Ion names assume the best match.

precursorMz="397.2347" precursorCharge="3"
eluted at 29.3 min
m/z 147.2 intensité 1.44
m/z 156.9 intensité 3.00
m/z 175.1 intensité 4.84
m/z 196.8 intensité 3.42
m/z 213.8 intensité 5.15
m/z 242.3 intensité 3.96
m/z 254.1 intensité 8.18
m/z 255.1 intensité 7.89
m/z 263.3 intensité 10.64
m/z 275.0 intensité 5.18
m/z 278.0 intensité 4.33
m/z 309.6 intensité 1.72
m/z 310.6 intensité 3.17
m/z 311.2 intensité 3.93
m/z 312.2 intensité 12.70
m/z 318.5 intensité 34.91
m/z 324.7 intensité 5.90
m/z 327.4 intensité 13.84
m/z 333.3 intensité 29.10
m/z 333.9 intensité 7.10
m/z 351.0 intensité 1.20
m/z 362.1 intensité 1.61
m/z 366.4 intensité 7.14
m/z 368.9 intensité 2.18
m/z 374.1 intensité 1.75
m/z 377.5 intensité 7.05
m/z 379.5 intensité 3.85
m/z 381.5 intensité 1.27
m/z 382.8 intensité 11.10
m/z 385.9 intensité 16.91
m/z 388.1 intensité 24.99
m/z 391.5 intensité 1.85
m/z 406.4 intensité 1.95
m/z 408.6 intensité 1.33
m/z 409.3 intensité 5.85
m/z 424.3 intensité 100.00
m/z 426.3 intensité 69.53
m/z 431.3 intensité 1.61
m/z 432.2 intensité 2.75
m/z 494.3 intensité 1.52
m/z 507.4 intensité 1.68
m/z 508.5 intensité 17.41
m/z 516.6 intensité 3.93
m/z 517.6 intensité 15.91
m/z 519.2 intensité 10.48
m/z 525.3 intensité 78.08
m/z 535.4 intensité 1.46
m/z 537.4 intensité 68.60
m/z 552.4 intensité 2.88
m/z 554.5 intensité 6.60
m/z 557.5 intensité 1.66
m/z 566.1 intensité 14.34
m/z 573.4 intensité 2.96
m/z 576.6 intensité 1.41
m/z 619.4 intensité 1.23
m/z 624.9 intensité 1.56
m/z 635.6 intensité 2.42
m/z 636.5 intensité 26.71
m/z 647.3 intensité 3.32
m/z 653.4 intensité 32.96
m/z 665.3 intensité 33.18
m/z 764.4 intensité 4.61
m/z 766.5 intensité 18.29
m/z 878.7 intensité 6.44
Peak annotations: y1 at 175.1; y3^2 at 213.8; b2 at 254.1; y4^2 at 263.3; b3 at 311.2; y2 at 312.2; y5^2 at 327.4; b6^2 at 333.3; b7^2 at 382.8; y3-NH3 at 409.3; b4 at 424.3; y3 at 426.3; b9^2 at 508.5; y9^2 at 517.6; y4 at 525.3; b5 at 537.4; y5-NH3 at 636.5; y5 at 653.4; b6 at 665.3; b7 at 764.4; y6 at 766.5
Suggested sequence: RPGIIQVNHR (very strong)
Monoisotopic mass: 1188.6840 Da
Backbone bonds with an ion: 9 of 9
Precursor neutral mass: 1188.682 Da

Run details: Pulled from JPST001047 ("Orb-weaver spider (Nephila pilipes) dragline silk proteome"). The sample analysed here came from Nephila pilipes. Sample details: material: dragline silk. For digestion, trypsin was used. Instrument for these spectra: LTQ Orbitrap. Fragments were measured at unit resolution, so match them within 0.5 m/z.